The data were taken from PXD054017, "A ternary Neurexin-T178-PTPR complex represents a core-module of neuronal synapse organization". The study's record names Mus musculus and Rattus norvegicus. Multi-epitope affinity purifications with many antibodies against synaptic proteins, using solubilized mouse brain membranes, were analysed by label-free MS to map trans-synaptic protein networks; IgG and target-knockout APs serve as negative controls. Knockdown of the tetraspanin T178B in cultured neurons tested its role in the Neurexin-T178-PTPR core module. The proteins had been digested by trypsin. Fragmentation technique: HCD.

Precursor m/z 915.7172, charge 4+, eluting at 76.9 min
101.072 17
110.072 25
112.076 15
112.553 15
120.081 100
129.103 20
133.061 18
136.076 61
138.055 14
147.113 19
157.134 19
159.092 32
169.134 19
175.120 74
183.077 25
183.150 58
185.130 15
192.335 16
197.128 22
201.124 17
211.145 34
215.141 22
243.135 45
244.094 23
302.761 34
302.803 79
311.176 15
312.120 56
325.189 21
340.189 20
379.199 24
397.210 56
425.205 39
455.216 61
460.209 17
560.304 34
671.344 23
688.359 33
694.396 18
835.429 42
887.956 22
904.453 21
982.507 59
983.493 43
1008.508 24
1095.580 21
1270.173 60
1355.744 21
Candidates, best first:
- (pyro)-QAEIENPLEDPVTGDYVHKSVFIIFFQGDQLK [fairly confident]
Theoretical neutral mass: 3658.8195 Da; Mass error: +5.5 ppm; Share of listed intensity explained: 52%; Backbone bonds with an ion: 11 of 31; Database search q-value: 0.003; Stretches of unproven order: E5-V21, F22-I23, G28-L31
Marked peaks: y1 = 147.113, y5 = 560.304, y6 = 688.359, y7 = 835.429, y8 = 982.507, y9 = 1095.580, y11 = 1355.744, y31^4+ = 887.956, b2 = 183.077, b3 = 312.120, b4 = 425.205, y1-H2O = 129.103, y4-H2O^2+ = 243.135, y6-NH3 = 671.344, a4 = 397.210, NPL internal = 325.189, PLE internal = 340.189, PLED internal = 455.216, Imm-Q = 101.072, Imm-H = 110.072, Imm-F = 120.081, Imm-Y = 136.076